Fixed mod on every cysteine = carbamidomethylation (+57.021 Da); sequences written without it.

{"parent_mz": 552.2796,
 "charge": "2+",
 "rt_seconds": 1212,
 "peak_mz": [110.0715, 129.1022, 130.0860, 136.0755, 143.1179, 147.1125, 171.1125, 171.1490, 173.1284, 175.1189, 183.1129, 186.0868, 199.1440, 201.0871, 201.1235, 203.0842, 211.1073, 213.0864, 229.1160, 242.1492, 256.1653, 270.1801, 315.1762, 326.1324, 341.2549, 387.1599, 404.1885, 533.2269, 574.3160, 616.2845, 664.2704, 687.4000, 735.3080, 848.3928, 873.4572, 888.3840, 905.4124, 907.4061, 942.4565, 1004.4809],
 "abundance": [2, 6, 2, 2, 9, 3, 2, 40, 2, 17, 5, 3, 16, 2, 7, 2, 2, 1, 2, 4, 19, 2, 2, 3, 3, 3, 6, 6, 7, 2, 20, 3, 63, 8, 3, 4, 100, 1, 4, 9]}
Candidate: VVGIAMENDR, very high
Modified residues: none
Molecular formula: C45H78N14O16S
Theoretical neutral mass: 1102.5441 Da
Error: +0.5 ppm
Share of listed intensity explained: 83%
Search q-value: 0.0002
Fragment matches:
143.1179  internal GI-CO
171.1125  internal GI
171.1490  a_2+
175.1189  y_1+
199.1440  b_2+
203.0842  internal AM
242.1492  internal GIA
256.1653  b_3+
270.1801  internal VGI
387.1599  y_3-NH3+
404.1885  y_3+
533.2269  y_4+
664.2704  y_5+
735.3080  y_6+
848.3928  y_7+
888.3840  y_8-NH3+
905.4124  y_8+
1004.4809  y_9+

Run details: Organism: Apis mellifera. Digestion enzyme: trypsin. Spectrometer: Q Exactive.